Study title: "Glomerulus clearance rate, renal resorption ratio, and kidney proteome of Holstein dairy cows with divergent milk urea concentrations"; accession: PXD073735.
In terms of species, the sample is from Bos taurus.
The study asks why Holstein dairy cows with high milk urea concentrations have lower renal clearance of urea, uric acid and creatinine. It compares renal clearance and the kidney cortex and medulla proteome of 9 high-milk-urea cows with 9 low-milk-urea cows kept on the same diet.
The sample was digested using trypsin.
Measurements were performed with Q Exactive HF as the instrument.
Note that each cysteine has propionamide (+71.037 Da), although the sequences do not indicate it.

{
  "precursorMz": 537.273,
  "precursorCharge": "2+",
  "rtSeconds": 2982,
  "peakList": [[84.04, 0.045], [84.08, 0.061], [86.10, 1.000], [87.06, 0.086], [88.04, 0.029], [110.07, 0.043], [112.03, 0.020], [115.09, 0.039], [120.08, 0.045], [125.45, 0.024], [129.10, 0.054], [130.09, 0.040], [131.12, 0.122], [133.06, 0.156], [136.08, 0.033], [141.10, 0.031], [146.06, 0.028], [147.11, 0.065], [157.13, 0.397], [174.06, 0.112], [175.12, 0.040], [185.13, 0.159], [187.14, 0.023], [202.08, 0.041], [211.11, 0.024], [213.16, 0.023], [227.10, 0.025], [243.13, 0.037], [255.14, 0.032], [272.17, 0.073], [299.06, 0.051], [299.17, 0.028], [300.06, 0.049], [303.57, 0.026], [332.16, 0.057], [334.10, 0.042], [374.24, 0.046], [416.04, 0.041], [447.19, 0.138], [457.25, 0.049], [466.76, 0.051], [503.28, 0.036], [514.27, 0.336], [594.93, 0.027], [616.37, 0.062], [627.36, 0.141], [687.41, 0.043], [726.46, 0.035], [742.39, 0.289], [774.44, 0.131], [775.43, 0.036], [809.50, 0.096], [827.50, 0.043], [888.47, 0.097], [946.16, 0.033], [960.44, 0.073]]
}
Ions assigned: 84.04: Imm-Q-NH3, 86.10: Imm-L/I, 88.04: Imm-D, 175.12: y1, 255.14: y2-NH3, 272.17: y2, 332.16: b2, 334.10: int. W(diox)D, 447.19: b3, 457.25: y4, 514.27: y5, 627.36: y6, 742.39: y7, 960.44: y8
Candidate: IW(diox)DIGGQPR [0.55]; or LW(diox)DIGGQPR [0.35]
Leucine and isoleucine cannot be told apart here.
Measured neutral mass: 1072.531 Da